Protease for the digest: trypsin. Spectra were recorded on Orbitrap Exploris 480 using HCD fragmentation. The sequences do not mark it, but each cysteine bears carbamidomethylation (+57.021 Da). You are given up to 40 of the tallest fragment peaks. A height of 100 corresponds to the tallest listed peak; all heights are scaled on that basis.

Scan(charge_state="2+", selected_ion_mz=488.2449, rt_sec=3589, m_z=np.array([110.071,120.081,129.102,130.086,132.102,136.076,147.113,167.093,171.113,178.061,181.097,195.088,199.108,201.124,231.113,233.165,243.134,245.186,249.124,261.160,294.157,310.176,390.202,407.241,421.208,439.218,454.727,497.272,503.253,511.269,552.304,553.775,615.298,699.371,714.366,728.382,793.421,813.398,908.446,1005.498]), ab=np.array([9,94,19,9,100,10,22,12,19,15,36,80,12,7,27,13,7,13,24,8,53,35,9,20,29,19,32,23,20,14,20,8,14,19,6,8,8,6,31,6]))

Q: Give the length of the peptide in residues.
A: A total of 7 residues.

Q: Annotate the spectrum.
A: immonium F = 120.081, y1-H2O = 129.102, y1-NH3 = 130.086, immonium Y = 136.076, y1 = 147.113, a2 = 249.124, y2 = 310.176, int. FIE = 390.202, y3-H2O = 421.208, y3 = 439.218, y4 = 552.304, y5 = 699.371

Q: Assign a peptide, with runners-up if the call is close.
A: EFFIEYK
How sure: 99%